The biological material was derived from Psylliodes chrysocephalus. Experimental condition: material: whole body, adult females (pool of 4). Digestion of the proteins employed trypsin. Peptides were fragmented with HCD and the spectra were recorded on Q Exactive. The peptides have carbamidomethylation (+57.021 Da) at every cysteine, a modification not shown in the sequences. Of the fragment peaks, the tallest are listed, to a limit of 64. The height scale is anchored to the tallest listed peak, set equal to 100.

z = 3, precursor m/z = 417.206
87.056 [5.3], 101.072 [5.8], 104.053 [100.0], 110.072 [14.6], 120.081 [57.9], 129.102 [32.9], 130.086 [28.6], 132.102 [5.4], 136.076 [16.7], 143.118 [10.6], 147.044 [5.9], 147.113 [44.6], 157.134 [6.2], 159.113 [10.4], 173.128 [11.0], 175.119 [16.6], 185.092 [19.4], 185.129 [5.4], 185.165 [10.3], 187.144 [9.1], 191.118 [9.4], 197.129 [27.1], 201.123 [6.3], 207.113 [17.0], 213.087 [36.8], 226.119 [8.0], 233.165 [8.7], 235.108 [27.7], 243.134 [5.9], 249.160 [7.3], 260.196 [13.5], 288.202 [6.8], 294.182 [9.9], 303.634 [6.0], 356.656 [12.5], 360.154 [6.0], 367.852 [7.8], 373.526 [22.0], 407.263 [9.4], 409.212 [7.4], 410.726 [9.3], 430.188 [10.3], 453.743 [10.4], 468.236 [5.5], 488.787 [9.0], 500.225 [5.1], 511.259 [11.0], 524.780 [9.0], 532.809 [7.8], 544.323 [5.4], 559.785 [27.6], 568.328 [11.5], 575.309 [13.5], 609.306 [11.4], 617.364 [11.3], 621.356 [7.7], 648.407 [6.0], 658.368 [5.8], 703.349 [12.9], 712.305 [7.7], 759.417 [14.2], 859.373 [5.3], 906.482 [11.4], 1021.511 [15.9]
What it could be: {"MPDFTNHFIK": "99%"}
Modified residues: none
Elemental formula: C58H84N14O15S
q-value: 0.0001
Protein's organism: Psylliodes chrysocephalus
Annotation:
104.053: imm(M)
120.081: imm(F)
147.113: y(1)
213.087: int(PD)
129.102: y(1)-H2O
130.086: y(1)-NH3
559.785: y(9)^2
373.526: y(9)^3
185.092: int(PD-CO)
1021.511: y(8)
110.072: imm(H)
759.417: y(6)
260.196: y(2)
906.482: y(7)
511.259: y(8)^2
453.743: y(7)^2
407.263: y(3)
712.305: int(PDFTNH)
360.154: int(PDF)
658.368: y(5)
544.323: y(4)
87.056: imm(N)
500.225: int(FTNH)